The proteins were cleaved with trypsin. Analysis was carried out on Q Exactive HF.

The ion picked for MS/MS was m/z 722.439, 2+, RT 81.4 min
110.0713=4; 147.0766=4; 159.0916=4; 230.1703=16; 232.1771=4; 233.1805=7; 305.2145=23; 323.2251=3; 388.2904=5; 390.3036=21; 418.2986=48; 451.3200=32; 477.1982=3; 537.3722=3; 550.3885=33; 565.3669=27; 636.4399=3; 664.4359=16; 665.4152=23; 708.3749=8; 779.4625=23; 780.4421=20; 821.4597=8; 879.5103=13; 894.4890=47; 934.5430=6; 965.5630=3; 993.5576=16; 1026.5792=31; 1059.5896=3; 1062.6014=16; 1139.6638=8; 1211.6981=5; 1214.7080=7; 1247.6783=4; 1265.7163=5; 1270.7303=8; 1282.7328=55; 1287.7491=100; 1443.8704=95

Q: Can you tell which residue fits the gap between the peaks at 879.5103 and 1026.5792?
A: Difference 147.0689, in line with phenylalanine (F) (residue mass 147.0684).

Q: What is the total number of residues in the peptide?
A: 7 residues.

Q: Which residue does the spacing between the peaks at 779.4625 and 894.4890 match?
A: That is a gap of 115.0265, so it matches aspartate (D) (residue mass 115.0269).

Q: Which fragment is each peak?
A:
- 451.3200: y(1) +K(+304.21)
- 550.3885: y(2) +V
- 665.4152: y(3) +D
- 780.4421: y(4) +D
- 879.5103: y(5) +V
- 1026.5792: y(6) +F
- 418.2986: b(1) +(+304.21)-I
- 565.3669: b(2) +F
- 664.4359: b(3) +V
- 779.4625: b(4) +D
- 894.4890: b(5) +D
- 993.5576: b(6) +V
- 390.3036: a(1)
- 537.3722: a(2)
- 636.4399: a(3)
- 965.5630: a(6)
- 1443.8704: p
- 477.1982: int. FVDD
- 305.2145: cleaved tag

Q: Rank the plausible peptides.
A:
1. (+304.21)-IFVDDVK(+304.21) | 99%